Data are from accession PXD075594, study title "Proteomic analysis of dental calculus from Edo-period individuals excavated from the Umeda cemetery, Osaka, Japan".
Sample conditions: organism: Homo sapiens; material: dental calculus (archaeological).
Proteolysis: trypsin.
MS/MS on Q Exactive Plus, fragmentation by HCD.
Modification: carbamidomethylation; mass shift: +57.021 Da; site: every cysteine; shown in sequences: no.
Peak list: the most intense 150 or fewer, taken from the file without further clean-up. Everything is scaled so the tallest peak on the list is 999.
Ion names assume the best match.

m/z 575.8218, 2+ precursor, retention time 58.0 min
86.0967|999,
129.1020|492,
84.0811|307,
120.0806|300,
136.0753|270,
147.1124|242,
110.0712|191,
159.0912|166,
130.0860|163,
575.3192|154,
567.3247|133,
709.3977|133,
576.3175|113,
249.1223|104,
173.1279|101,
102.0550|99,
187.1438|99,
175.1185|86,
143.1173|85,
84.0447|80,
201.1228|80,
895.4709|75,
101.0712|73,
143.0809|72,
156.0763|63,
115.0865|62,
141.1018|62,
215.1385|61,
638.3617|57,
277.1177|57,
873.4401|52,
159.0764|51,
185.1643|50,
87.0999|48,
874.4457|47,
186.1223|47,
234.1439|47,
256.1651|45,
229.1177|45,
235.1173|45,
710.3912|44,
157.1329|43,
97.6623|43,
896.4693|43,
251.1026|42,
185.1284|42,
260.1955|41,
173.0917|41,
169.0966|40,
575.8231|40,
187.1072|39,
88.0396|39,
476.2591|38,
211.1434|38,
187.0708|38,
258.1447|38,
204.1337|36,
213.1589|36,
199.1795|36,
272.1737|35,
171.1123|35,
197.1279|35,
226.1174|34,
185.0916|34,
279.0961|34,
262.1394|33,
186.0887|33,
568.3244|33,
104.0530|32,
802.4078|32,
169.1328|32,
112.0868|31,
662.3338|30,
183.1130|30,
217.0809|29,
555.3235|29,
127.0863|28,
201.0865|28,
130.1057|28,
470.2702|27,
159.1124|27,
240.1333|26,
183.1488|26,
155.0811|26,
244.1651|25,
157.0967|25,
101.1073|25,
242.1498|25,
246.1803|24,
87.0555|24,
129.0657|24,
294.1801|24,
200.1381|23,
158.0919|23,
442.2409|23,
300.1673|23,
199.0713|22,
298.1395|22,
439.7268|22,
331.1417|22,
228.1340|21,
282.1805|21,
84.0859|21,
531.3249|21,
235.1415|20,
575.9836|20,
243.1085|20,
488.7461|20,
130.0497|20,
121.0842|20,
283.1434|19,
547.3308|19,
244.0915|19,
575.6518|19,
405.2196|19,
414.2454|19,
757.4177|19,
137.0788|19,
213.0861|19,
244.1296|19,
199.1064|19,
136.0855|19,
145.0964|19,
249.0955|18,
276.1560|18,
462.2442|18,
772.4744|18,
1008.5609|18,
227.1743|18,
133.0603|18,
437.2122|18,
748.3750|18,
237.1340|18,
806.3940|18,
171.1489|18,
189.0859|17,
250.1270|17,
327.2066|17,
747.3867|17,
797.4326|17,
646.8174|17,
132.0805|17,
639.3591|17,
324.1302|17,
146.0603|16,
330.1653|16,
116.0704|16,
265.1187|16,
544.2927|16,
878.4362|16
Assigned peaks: L/I immonium at 86.0967, y1-H2O at 129.1020, K-NH3 immonium at 84.0811, y1 at 147.1124, H immonium at 110.0712, W immonium at 159.0912, y1-NH3 at 130.0860, y5 at 567.3247, y7 at 709.3977, y8 at 895.4709, b2 at 143.0809, a2 at 115.0865, y6 at 638.3617, L/I immonium 13C at 87.0999, y2 at 234.1439, b3 at 256.1651, y8 13C at 896.4693, p(2+) at 575.8231, y5 13C at 568.3244, y1-H2O 13C at 130.1057, y4 at 470.2702, internal-AAP at 240.1333, K immonium at 101.1073, b4 at 442.2409, y8-NH3(2+) at 439.7268, internal-APHV at 405.2196, a4 at 414.2454, y9 at 1008.5609, y6 13C at 639.3591
Possible identities:
#1 AALWAAPHVSK (prob. 0.99)
Modified residues: none | Chemical formula: C54H83N15O13 | Matched intensity: 43% | Bond coverage: 8 of 10 | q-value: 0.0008 | Precursor neutral mass: 1149.629 Da | Residues whose order the peaks leave open: H8-V9